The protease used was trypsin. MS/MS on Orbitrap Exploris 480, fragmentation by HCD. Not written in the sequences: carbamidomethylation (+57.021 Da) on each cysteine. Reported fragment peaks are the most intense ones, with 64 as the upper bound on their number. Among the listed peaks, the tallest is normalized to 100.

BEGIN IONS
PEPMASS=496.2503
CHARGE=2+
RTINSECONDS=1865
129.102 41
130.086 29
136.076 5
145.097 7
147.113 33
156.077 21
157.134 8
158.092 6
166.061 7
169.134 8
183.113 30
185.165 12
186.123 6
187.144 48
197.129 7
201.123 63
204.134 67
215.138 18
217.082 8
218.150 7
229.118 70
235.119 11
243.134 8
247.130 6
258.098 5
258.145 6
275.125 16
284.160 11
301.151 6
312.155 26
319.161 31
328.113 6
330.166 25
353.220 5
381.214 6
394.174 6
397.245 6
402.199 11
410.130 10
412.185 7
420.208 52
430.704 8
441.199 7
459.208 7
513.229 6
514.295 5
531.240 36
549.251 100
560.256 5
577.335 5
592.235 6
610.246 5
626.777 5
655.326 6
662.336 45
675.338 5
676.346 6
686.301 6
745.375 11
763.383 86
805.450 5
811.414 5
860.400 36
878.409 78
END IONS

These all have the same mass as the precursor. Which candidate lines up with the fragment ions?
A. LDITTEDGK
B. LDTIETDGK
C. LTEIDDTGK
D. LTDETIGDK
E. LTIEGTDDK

It's B: LDTIETDGK. Matched b and y ions stand at 8 for A, 10 for B, 5 for C, 8 for D and 4 for E.

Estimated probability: 99%
Peaks accounted for: y1-H2O+ 129.102, y1-NH3+ 130.086, y1+ 147.113, y2-H2O+ 186.123, int. TI-CO 187.144, int. TI-H2O 197.129, a2+ 201.123, y2+ 204.134, int. TI 215.138, int. DT 217.082, b2+ 229.118, int. IE 243.134, y3-H2O+ 301.151, b3-H2O+ 312.155, y3+ 319.161, b3+ 330.166, y4-H2O+ 402.199, y4+ 420.208, y8-H2O++ 430.704, int. DTIE 459.208, y5-H2O+ 531.240, y5+ 549.251, b6-H2O+ 655.326, y6+ 662.336, y7-H2O+ 745.375, y7+ 763.383, y8-H2O+ 860.400, y8+ 878.409